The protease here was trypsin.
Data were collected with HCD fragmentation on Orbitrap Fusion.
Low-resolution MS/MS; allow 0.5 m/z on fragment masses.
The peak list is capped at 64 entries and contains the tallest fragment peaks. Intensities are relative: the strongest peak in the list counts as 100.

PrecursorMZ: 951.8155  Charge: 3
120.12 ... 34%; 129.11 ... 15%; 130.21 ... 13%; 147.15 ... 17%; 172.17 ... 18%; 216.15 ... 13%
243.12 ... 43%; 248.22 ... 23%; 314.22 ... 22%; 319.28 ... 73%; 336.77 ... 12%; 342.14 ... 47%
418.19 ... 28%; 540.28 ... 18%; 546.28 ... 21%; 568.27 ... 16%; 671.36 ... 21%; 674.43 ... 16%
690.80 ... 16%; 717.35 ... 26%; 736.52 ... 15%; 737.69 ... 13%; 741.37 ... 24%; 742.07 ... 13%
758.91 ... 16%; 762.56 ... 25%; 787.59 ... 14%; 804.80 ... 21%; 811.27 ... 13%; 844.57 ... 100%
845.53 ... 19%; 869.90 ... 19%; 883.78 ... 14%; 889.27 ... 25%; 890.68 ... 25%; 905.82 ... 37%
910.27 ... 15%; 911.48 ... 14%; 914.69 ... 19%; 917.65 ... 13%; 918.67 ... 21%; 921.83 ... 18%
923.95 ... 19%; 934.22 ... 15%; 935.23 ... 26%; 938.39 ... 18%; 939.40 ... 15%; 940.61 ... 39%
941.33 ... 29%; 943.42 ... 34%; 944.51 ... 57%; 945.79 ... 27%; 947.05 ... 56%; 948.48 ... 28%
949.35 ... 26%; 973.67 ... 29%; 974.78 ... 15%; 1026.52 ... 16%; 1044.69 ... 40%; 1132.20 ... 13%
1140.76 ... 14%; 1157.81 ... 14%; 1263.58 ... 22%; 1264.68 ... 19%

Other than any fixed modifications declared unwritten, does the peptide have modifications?
The answer is yes: carbamylation on the N-terminus.

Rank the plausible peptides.
(carb)-QAVSEIYKGDEFASQLAEGLQQVATK
Reliability: 0.90
Competing matches: none

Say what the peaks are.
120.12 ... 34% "immonium F"; 129.11 ... 15% "y1-18"; 130.21 ... 13% "?"; 147.15 ... 17% "y1"; 172.17 ... 18% "b1"; 216.15 ... 13% "?"
243.12 ... 43% "b2"; 248.22 ... 23% "y2"; 314.22 ... 22% "a3"; 319.28 ... 73% "y3"; 336.77 ... 12% "?"; 342.14 ... 47% "b3"
418.19 ... 28% "y4"; 540.28 ... 18% "b5-18"; 546.28 ... 21% "y5"; 568.27 ... 16% "?"; 671.36 ... 21% "b6"; 674.43 ... 16% "y6"
690.80 ... 16% "?"; 717.35 ... 26% "?"; 736.52 ... 15% "?"; 737.69 ... 13% "?"; 741.37 ... 24% "b13^2"; 742.07 ... 13% "?"
758.91 ... 16% "?"; 762.56 ... 25% "?"; 787.59 ... 14% "y7"; 804.80 ... 21% "?"; 811.27 ... 13% "?"; 844.57 ... 100% "y8"
845.53 ... 19% "y8 M+1"; 869.90 ... 19% "?"; 883.78 ... 14% "?"; 889.27 ... 25% "?"; 890.68 ... 25% "?"; 905.82 ... 37% "b16^2"
910.27 ... 15% "?"; 911.48 ... 14% "?"; 914.69 ... 19% "?"; 917.65 ... 13% "?"; 918.67 ... 21% "?"; 921.83 ... 18% "?"
923.95 ... 19% "?"; 934.22 ... 15% "?"; 935.23 ... 26% "?"; 938.39 ... 18% "?"; 939.40 ... 15% "?"; 940.61 ... 39% "?"
941.33 ... 29% "b17^2"; 943.42 ... 34% "?"; 944.51 ... 57% "b8-18"; 945.79 ... 27% "?"; 947.05 ... 56% "?"; 948.48 ... 28% "?"
949.35 ... 26% "?"; 973.67 ... 29% "y9"; 974.78 ... 15% "y9 M+1"; 1026.52 ... 16% "?"; 1044.69 ... 40% "y10"; 1132.20 ... 13% "?"
1140.76 ... 14% "?"; 1157.81 ... 14% "y11"; 1263.58 ... 22% "b11"; 1264.68 ... 19% "b11 M+1"